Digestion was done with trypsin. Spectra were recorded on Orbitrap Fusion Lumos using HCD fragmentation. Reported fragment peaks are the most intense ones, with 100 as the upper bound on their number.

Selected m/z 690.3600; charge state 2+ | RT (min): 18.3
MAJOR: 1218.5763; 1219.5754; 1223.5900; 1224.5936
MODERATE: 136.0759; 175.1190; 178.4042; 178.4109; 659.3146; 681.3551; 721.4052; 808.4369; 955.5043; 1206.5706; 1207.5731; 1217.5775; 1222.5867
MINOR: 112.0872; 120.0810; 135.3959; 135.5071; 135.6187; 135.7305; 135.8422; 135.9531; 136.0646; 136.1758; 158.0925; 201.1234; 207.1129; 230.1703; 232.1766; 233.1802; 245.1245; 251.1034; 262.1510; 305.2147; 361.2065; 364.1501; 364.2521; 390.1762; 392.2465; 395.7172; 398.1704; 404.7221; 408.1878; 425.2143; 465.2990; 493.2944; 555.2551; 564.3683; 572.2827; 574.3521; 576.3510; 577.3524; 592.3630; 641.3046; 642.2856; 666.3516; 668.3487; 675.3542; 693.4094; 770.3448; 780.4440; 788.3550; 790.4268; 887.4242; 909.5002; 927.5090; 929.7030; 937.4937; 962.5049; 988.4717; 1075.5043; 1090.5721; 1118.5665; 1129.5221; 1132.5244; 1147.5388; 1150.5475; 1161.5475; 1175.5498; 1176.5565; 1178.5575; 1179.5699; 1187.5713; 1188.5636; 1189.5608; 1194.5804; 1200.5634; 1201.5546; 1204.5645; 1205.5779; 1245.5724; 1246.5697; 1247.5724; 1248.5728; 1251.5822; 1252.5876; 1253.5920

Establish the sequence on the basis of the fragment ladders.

The precursor appears at m/z 690.3600 with charge 2+; its neutral mass is 1378.705 Da.

Here is the y series, read from the C-terminus and starting from water plus a proton (19.018):
y1 175.1190: +156.1012 = R
y2 262.1510: +87.0320 = S
y3 425.2143: +163.0633 = Y
y4 572.2827: +147.0684 = F
y5 659.3146: +87.0319 = S
y6 788.3550: +129.0404 = E
y7 887.4242: +99.0692 = V
y8 988.4717: +101.0475 = T
Last y ion to whole peptide (MH+): 391.24 = S with the terminal +304.21

b-ion ladder, read starting at the N-terminus, from a single proton (1.007):
b1 392.2465: +391.2392 = S with the terminal +304.21
b2 493.2944: +101.0479 = T
b3 592.3630: +99.0686 = V
b4 721.4052: +129.0422 = E
b5 808.4369: +87.0317 = S
b6 955.5043: +147.0674 = F
b7 1118.5665: +163.0622 = Y
Interval from the last b ion to the full peptide (MH+ less H2O): 243.14 = perhaps R + S (order unknown)

The match is the peptide [TMTpro]-STVESFYSR. Its calculated mass is 1378.705 Da.

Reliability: very strong
Marked peaks: 175.12 y1, 262.15 y2, 425.21 y3, 572.28 y4, 659.31 y5, 788.36 y6, 887.42 y7, 988.47 y8, 392.25 b1, 493.29 b2, 592.36 b3, 721.41 b4, 808.44 b5, 955.50 b6, 1118.57 b7, 158.09 y1-NH3, 245.12 y2-NH3, 408.19 y3-NH3, 555.26 y4-NH3, 641.30 y5-H2O, 642.29 y5-NH3, 770.34 y6-H2O, 574.35 b3-H2O, 790.43 b5-H2O, 937.49 b6-H2O, 364.25 a1, 465.30 a2, 564.37 a3, 693.41 a4, 780.44 a5, 927.51 a6, 1090.57 a7, 681.36 precursor-H2O²⁺, 364.15 int. ESF, 398.17 int. SFY, 112.09 immonium R-NH3, 120.08 immonium F, 136.08 immonium Y, 305.21 tag ion